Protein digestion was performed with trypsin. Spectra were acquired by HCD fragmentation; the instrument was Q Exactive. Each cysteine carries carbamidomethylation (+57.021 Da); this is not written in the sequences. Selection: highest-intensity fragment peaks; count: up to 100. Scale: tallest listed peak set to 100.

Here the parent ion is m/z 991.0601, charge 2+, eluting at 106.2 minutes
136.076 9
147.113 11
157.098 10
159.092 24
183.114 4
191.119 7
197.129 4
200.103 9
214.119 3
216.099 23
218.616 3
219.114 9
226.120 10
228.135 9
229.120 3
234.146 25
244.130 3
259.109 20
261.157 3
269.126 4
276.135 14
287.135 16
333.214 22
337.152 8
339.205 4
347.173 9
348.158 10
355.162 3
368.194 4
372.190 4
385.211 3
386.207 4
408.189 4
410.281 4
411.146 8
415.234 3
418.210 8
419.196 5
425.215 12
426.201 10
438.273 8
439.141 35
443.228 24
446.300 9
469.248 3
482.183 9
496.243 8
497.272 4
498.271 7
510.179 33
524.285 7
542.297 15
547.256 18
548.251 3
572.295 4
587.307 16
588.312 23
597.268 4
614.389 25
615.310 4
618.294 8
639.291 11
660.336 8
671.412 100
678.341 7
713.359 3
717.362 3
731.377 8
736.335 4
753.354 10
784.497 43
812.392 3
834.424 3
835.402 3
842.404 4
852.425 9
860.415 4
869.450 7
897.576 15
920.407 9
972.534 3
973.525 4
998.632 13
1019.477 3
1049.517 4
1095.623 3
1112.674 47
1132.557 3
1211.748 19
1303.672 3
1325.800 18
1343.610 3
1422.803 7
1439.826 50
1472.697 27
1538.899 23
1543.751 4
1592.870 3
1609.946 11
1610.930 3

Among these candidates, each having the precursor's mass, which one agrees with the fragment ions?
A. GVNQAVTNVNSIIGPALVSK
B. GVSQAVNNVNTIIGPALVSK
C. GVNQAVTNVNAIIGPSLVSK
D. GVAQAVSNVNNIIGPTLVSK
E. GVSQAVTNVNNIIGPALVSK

B: GVSQAVNNVNTIIGPALVSK.

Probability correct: 99%
Peak identities: 671.412 -> y7; 1439.826 -> y14; 1112.674 -> y11; 784.497 -> y8; 614.389 -> y6; 234.146 -> y2; 443.228 -> b5; 1538.899 -> y15; 216.099 -> int SQ; 333.214 -> y3; 1211.748 -> y12; 287.135 -> int SQA; 542.297 -> b6; 897.576 -> y9; 998.632 -> y10; 425.215 -> b5-H2O; 1609.946 -> y16; 147.113 -> y1; 157.098 -> b2; 226.120 -> b3-H2O; 426.201 -> b5-NH3; 753.354 -> b8-NH3; 446.300 -> y4; 200.103 -> int QA; 852.425 -> b9-NH3; 869.450 -> b9; 524.285 -> b6-H2O; 1422.803 -> y14-NH3; 339.205 -> int IGPA; 372.190 -> b4; 269.126 -> int SQA-H2O; 386.207 -> int VSQA; 214.119 -> int VN; 355.162 -> b4-NH3; 415.234 -> a5; 244.130 -> b3